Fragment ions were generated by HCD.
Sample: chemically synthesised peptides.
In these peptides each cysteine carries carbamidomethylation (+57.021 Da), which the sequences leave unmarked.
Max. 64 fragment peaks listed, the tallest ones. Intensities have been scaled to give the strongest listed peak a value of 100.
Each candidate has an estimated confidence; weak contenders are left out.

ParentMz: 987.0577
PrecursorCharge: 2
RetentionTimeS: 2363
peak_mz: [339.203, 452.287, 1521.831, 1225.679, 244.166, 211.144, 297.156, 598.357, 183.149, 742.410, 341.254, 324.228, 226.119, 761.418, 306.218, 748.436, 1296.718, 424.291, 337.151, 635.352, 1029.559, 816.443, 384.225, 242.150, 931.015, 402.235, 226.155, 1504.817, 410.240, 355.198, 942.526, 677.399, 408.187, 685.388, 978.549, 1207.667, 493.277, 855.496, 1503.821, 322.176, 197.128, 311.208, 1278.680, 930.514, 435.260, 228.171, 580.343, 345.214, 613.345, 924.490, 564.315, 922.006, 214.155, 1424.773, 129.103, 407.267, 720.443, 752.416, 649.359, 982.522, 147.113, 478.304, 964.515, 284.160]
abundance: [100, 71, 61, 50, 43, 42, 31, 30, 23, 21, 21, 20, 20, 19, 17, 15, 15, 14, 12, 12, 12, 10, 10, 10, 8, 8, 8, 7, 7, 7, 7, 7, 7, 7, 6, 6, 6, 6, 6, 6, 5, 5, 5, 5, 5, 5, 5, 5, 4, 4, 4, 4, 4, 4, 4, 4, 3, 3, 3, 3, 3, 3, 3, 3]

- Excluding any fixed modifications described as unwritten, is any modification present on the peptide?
  The answer is no.

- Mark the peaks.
  147.113 → y1 +K
244.166 → y2 +P
345.214 → y3 +T
402.235 → y4 +G
598.357 → y6 +PV
685.388 → y7 +S
742.410 → y8 +G
855.496 → y9 +I
942.526 → y10 +S
1029.559 → y11 +S
1225.679 → y13 +PV
613.345 → y13 2+
1296.718 → y14 +A
1424.773 → y15 +Q
1521.831 → y16 +P
761.418 → y16 2+
930.514 → y19 2+ +PLQ
211.144 → b2 +IP
324.228 → b3 +L
452.287 → b4 +Q
677.399 → b6 +PQ
748.436 → b7 +A
129.103 → y1-H2O
226.155 → y2-H2O
384.225 → y4-H2O
580.343 → y6-H2O
1207.667 → y13-H2O
1503.821 → y16-H2O
752.416 → y16-H2O 2+
816.443 → y17-H2O 2+
922.006 → y19-NH3 2+
306.218 → b3-H2O
435.260 → b4-NH3
183.149 → a2
424.291 → a4
720.443 → a7
978.549 → parent-NH3 2+
197.128 → internal PV
214.155 → internal LQ-CO
226.119 → internal QP
242.150 → internal LQ
284.160 → internal PVS
297.156 → internal PQA
339.203 → internal PLQ
355.198 → internal APVS
493.277 → internal PQAPV
564.315 → internal PLQPQ
635.352 → internal PLQPQA
931.015 → y19 2+ 13C
1504.817 → y16-H2O 13C

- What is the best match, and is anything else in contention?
  IPLQPQAPVSSIGSPVGTPK (99%)

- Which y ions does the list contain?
  y1, y2, y3, y4, y6, y7, y8, y9, y10, y11, y13, y14, y15, y16 and y19.

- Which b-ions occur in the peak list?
  b2, b3, b4, b6 and b7.

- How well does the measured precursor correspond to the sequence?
  The theoretical m/z is 987.0569, which gives an error of +0.8 ppm.